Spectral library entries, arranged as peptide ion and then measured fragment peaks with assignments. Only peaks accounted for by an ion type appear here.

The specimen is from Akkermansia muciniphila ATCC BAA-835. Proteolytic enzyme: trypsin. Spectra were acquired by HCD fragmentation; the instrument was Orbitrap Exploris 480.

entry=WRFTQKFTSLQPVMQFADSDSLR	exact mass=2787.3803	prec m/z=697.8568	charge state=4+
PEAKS
(101.071 39) immonium Q
(104.053 35) immonium M
(120.081 96) immonium F
(159.092 15) immonium W
(169.133 42) internal-PV-CO
(175.119 22) y1
(197.129 18) internal-PV
(260.106 18) internal-MQ
(375.235 22) y3
(456.227 10) internal-QPVM
(475.257 20) b11(3+)
(510.740 12) y9-H2O(2+)
(577.295 56) y5
(591.808 12) b9(2+)
(648.349 33) b10(2+)
(692.317 98) y6
(703.373 19) b11-H2O(2+)
(703.869 33) b11-NH3(2+)
(712.377 100) b11(2+)
(760.908 14) b12(2+)
(763.356 100) y7
(810.439 58) b13(2+)
(847.454 10) b6
(875.958 25) b14(2+)
(910.427 83) y8
(1021.465 21) y9-NH3
(1038.485 31) y9
(1169.526 33) y10
Estimated confidence: near certain, 99%